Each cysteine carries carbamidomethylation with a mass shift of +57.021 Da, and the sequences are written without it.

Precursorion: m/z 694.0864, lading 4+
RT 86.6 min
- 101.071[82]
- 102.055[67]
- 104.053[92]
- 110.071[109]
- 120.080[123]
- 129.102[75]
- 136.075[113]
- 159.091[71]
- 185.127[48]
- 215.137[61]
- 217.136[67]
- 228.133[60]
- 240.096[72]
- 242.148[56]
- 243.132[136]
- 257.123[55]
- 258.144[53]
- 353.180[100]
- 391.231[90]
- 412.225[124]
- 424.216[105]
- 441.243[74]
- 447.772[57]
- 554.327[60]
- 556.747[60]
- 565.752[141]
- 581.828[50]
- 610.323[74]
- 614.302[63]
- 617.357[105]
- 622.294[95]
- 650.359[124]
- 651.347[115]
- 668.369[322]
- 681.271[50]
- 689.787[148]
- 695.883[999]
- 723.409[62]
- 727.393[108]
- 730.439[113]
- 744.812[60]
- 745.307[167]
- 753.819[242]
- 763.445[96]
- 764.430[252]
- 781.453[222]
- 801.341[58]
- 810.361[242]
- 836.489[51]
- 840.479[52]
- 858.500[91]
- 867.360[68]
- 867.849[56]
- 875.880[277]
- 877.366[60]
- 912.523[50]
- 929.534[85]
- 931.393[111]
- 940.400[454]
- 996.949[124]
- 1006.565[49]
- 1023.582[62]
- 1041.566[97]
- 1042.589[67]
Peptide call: QQLALNLLEMIQQECYRDDHQK
Confidence in the match: 0.99
PTMs: only the fixed ones
Formula: C117H189N35O39S2
Mass error: -5.7 ppm
Species: Homo sapiens
Observed mass: 2772.316 Da
Residues the ladder does not order: L3-A4, Q13-D19, H20-K22
Peaks accounted for:
y14(2+): 940.400
b6: 668.369
y13(2+): 875.880
b7-NH3: 764.430
y11(2+): 753.819
y12(2+): 810.361
b7: 781.453
y11-NH3(2+): 745.307
y10(2+): 689.787
int(LE): 243.132
y15(2+): 996.949
b6-H2O: 650.359
y3: 412.225
b6-NH3: 651.347
imm Y: 136.075
y14-H2O(2+): 931.393
imm H: 110.071
b4-NH3: 424.216
b3-NH3: 353.180
b7-H2O: 763.445
imm M: 104.053
a1: 101.071
y1-H2O: 129.102
b4: 441.243
b2-NH3: 240.096
y13-NH3(2+): 867.360
imm E: 102.055
b9: 1023.582
int(LE-CO): 215.137
int(LN): 228.133
b5: 554.327
y11-H2O(2+): 744.812
int(QL): 242.148
b2: 257.123
y2-NH3: 258.144
y10-NH3(2+): 681.271
int(LA): 185.127

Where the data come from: In terms of species, the sample is from Homo sapiens. Sample conditions: extract: whole proteome; method: triplex SILAC (light/medium/heavy), basic reversed-phase fractionation, Q Exactive; silac mix: light lenalidomide 1 uM, medium lenalidomide 10 uM, heavy DMSO; fraction: 22. Cleaved with trypsin. Fragmentation was done with HCD.